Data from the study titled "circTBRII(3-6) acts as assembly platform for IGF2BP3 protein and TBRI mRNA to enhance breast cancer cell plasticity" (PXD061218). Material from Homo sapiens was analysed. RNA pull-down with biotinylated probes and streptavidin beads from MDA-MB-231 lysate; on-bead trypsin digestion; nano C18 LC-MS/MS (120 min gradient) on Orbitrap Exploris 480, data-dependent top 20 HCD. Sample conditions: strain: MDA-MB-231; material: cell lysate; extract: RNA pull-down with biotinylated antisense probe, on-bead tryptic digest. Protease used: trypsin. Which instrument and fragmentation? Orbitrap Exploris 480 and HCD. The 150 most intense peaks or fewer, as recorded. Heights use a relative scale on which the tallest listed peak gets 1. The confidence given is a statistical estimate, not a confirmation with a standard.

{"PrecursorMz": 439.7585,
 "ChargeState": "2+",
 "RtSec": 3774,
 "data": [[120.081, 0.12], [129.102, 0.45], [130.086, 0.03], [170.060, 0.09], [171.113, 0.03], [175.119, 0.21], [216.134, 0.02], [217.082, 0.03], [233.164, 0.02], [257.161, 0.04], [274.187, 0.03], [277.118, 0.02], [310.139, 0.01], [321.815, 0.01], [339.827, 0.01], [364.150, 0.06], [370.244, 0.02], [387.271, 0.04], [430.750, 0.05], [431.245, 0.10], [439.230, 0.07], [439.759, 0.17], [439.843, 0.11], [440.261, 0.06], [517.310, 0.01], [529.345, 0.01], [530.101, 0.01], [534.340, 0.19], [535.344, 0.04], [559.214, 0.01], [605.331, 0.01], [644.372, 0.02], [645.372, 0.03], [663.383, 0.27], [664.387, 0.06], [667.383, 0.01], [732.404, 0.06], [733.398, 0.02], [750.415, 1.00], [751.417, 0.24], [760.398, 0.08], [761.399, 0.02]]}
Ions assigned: 120.081 = F immonium; 175.119 = y(1); 216.134 = b(2); 217.082 = int. SE; 257.161 = y(2)-NH3; 274.187 = y(2); 277.118 = int. EF; 364.150 = int. SEF; 370.244 = y(3)-NH3; 387.271 = y(3); 430.750 = parent-H2O^2+; 431.245 = parent-NH3^2+; 439.759 = parent^2+; 440.261 = parent^2+ 13C; 517.310 = y(4)-NH3; 534.340 = y(4); 535.344 = y(4) 13C; 605.331 = b(5); 645.372 = y(5)-H2O; 663.383 = y(5); 664.387 = y(5) 13C; 732.404 = y(6)-H2O; 750.415 = y(6); 751.417 = y(6) 13C
Leading candidate: KSEFLVR (99%)
Modified residues: none | Precursor mass error: +0.3 ppm | Bond coverage: 6 of 6 | Neutral mass: 877.502 Da | Stretches of unproven order: none